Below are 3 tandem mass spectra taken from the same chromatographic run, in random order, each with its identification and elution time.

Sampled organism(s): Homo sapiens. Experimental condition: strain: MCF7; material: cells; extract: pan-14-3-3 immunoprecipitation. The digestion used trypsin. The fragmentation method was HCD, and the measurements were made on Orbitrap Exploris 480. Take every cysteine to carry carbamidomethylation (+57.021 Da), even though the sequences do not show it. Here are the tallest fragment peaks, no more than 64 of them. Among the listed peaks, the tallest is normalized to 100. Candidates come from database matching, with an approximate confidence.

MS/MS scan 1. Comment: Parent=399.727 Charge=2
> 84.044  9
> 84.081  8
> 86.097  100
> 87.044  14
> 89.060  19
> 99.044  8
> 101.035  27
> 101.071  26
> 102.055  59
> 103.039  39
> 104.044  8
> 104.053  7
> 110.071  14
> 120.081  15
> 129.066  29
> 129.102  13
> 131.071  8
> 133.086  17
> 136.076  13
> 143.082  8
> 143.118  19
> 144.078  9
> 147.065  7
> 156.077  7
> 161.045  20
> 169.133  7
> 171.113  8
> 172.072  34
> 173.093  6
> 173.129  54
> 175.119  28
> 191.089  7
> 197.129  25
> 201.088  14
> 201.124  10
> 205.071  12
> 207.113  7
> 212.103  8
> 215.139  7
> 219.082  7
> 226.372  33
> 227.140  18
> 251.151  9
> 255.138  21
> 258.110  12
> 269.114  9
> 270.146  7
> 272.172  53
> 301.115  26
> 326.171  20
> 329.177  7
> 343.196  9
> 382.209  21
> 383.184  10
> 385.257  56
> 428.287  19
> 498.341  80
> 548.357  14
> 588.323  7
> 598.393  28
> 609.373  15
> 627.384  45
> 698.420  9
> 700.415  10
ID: (carb)-GAEILPR
Probability correct: 0.90
Assigned peaks:
| m/z | ion |
|---|---|
| 175.119 | y1 |
| 272.172 | y2 |
| 385.257 | y3 |
| 498.341 | y4 |
| 627.384 | y5 |
| 698.420 | y6 |
| 101.035 | b1 |
| 172.072 | b2 |
| 301.115 | b3 |
| 609.373 | y5-H2O |
| 144.078 | a2 |
| 84.044 | imm(E-H2O) |
| 86.097 | imm(L/I) |
| 102.055 | imm(E) |
Elution time: 46.3 minutes

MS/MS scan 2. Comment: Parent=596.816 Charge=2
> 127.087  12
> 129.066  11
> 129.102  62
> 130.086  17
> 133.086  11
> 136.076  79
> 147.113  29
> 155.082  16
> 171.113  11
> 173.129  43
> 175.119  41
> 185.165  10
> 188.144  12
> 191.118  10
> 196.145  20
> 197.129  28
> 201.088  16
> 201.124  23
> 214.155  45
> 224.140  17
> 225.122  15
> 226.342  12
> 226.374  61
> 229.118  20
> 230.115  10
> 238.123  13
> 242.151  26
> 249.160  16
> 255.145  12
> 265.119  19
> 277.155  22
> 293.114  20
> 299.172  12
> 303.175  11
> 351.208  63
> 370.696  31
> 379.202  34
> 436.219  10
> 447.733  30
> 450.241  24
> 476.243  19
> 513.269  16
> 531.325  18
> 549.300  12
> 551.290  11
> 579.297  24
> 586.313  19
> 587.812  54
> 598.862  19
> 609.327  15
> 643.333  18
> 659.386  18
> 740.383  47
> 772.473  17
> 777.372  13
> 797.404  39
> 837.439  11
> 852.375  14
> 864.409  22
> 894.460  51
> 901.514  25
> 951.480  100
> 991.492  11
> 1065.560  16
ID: QLGPGPGPWQR
Probability correct: 0.99
Assigned peaks:
| m/z | ion |
|---|---|
| 175.119 | y1 |
| 303.175 | y2 |
| 586.313 | y4 |
| 643.333 | y5 |
| 740.383 | y6 |
| 370.696 | y6^2+ |
| 797.404 | y7 |
| 894.460 | y8 |
| 447.733 | y8^2+ |
| 951.480 | y9 |
| 476.243 | y9^2+ |
| 242.151 | b2 |
| 299.172 | b3 |
| 224.140 | b2-H2O |
| 225.122 | b2-NH3 |
| 379.202 | b4-NH3 |
| 436.219 | b5-NH3 |
| 214.155 | a2 |
| 587.812 | precursor-H2O^2+ |
Elution time: 38.9 minutes

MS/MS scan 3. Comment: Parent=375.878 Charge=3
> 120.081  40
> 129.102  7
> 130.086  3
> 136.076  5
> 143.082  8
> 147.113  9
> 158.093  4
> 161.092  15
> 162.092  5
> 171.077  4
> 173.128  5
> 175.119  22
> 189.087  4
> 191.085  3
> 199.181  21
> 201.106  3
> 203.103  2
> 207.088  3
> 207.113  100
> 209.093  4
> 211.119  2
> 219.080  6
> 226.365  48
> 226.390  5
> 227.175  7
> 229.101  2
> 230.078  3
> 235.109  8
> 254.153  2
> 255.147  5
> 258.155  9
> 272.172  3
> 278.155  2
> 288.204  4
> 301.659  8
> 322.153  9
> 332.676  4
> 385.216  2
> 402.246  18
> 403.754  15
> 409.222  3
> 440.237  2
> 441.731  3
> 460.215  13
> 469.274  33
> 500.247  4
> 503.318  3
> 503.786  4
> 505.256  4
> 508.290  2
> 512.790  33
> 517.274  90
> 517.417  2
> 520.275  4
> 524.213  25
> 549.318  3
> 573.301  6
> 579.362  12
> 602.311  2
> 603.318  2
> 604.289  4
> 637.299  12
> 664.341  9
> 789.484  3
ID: TSMARPPLPR
Probability correct: 0.99
Assigned peaks:
| m/z | ion |
|---|---|
| 175.119 | y1 |
| 272.172 | y2 |
| 579.362 | y5 |
| 403.754 | y7^2+ |
| 469.274 | y8^2+ |
| 512.790 | y9^2+ |
| 189.087 | b2 |
| 158.093 | y1-NH3 |
| 255.147 | y2-NH3 |
| 503.786 | y9-H2O^2+ |
| 171.077 | b2-H2O |
| 161.092 | a2 |
Elution time: 21.3 minutes